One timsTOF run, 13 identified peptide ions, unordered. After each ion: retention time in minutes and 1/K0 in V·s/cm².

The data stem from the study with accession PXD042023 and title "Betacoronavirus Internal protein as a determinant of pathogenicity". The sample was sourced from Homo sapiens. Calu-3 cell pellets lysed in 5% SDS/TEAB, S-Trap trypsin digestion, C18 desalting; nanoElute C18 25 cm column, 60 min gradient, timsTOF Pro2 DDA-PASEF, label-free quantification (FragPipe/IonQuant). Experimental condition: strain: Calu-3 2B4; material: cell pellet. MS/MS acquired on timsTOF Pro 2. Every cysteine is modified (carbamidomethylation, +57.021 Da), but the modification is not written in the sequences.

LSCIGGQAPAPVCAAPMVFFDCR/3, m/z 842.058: 49.2 min, 1/K0 0.964
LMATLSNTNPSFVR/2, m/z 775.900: 36.6 min, 1/K0 1.059
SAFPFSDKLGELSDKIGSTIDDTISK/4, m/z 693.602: 51.0 min, 1/K0 0.825
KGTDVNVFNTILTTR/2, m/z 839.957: 41.0 min, 1/K0 1.099
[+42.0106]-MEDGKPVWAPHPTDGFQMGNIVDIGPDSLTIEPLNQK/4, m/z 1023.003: 52.7 min, 1/K0 1.127
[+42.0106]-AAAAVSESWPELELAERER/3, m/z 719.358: 47.0 min, 1/K0 0.968
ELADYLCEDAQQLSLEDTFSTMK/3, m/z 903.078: 51.2 min, 1/K0 1.080
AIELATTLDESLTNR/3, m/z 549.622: 42.7 min, 1/K0 0.823
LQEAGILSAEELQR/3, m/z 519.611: 37.3 min, 1/K0 0.861
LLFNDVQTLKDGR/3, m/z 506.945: 35.2 min, 1/K0 0.834
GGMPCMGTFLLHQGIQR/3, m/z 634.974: 41.2 min, 1/K0 0.908
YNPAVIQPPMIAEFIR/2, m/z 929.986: 51.8 min, 1/K0 1.137
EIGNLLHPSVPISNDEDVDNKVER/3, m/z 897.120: 37.2 min, 1/K0 1.051